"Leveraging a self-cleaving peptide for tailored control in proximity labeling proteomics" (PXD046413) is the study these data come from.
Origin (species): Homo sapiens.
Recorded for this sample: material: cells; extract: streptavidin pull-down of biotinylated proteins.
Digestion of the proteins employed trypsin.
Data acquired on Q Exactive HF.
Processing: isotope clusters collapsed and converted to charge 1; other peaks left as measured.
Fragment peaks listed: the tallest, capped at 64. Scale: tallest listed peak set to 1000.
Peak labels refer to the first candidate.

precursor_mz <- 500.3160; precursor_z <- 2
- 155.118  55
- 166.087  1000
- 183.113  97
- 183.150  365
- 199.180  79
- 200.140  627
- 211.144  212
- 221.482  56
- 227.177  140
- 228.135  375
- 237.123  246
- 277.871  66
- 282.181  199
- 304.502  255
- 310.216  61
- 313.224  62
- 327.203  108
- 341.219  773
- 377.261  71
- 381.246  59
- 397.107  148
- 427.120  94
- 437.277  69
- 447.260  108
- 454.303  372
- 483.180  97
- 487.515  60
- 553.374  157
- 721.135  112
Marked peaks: 166.087 -> y1 | 237.123 -> y2 | 447.260 -> y4 | 228.135 -> b2 | 341.219 -> b3 | 454.303 -> b4 | 553.374 -> b5 | 437.277 -> b4-17 | 200.140 -> a2 | 313.224 -> a3 | 183.150 -> internal-PI-28 | 199.180 -> internal-IL-28 | 211.144 -> internal-PI | 227.177 -> internal-IL | 282.181 -> internal-PIA | 310.216 -> internal-LVP
Best hit: NILLVPIAF [0.99]
Monoisotopic mass: 998.6165 Da
Mass error: +1.0 ppm
Matched intensity: 79%
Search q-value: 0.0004
Source protein: Ferrochelatase, mitochondrial (FECH, P22830)
Specificity: one end was not made by the enzyme
Residues whose order the peaks leave open: N1-I2, P6-I7